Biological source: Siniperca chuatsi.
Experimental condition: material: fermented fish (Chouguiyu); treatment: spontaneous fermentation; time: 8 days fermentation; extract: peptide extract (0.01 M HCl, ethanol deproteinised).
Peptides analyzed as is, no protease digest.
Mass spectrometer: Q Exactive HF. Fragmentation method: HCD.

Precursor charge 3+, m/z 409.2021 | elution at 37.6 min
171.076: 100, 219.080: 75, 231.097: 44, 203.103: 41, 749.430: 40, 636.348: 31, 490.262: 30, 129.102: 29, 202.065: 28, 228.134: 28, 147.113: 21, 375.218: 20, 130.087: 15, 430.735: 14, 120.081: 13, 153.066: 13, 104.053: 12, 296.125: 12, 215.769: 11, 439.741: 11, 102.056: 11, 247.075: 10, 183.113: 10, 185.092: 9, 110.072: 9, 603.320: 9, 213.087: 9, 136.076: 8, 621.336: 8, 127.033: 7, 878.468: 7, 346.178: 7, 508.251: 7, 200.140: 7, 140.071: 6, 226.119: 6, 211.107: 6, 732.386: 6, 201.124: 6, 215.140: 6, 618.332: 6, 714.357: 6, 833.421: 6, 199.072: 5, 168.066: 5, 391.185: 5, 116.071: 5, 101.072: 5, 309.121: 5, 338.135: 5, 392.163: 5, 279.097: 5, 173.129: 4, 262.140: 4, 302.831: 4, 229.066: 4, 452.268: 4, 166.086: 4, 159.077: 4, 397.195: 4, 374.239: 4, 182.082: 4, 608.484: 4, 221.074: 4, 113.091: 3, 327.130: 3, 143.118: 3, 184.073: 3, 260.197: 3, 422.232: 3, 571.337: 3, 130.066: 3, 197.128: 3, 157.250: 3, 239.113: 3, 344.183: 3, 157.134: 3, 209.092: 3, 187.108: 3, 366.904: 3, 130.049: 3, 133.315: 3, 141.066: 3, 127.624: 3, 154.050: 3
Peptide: DMTEIARFDK (99%)
Modified residues: none
Elemental formula: C52H84N14O18S
Precursor error: +2.9 ppm
Bonds covered: 6 of 9
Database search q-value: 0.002
Protein: Thymosin beta (A0A8T9JBE4)
Matched peaks: 219.080 is a2; 749.430 is y6; 636.348 is y5; 490.262 is y8²⁺; 129.102 is y1-H2O; 147.113 is y1; 375.218 is y6²⁺; 130.087 is y1-NH3; 430.735 is y7-H2O²⁺; 120.081 is F immonium; 104.053 is M immonium; 439.741 is y7²⁺; 102.056 is E immonium; 247.075 is b2; 878.468 is y7; 618.332 is y5-H2O; 262.140 is y2; 229.066 is b2-H2O; 344.183 is internal TEI